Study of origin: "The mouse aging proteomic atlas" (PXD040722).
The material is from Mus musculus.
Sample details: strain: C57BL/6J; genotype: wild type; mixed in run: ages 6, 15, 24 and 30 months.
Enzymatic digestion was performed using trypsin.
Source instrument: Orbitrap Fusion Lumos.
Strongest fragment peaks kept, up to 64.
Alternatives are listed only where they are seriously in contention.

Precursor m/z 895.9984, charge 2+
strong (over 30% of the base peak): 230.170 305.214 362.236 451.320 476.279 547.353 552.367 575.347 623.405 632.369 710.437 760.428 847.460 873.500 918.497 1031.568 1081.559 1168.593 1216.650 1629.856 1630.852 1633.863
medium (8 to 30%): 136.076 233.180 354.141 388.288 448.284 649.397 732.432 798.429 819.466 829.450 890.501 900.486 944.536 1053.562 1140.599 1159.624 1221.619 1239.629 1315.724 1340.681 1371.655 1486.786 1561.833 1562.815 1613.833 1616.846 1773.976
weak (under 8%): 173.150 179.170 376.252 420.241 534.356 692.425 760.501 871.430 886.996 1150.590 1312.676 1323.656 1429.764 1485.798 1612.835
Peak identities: 451.320 y1 +K[+304.2071] | 552.367 y2 +T | 623.405 y3 +A | 710.437 y4 +S | 873.500 y5 +Y | 944.536 y6 +A | 1031.568 y7 +S | 1159.624 y8 +Q | 1216.650 y9 +G | 1315.724 y10 +V | 1429.764 y11 +N | 362.236 b1 +[+304.2071]-G | 476.279 b2 +N | 575.347 b3 +V | 632.369 b4 +G | 760.428 b5 +Q | 847.460 b6 +S | 918.497 b7 +A | 1081.559 b8 +Y | 1168.593 b9 +S | 1239.629 b10 +A | 1340.681 b11 +T | 534.356 y2-H2O | 692.425 y4-H2O | 829.450 b6-H2O | 900.486 b7-H2O | 1150.590 b9-H2O | 1221.619 b10-H2O | 1323.656 b11-NH3 | 448.284 a2 | 547.353 a3 | 732.432 a5 | 819.466 a6 | 890.501 a7 | 1053.562 a8 | 1140.599 a9 | 1312.676 a11 | 886.996 p-H2O++ | 136.076 imm(Y) | 305.214 intact tag
Peptide call: [+304.2071]-GNVGQSAYSATK[+304.2071] (confidence 99%)
PTMs: a TMTpro tag on the N-terminus and a TMTpro tag on K12
Theoretical neutral mass: 1789.9820 Da
Error: +0.2 ppm
Explained intensity: 76%
Measured neutral mass: 1789.982 Da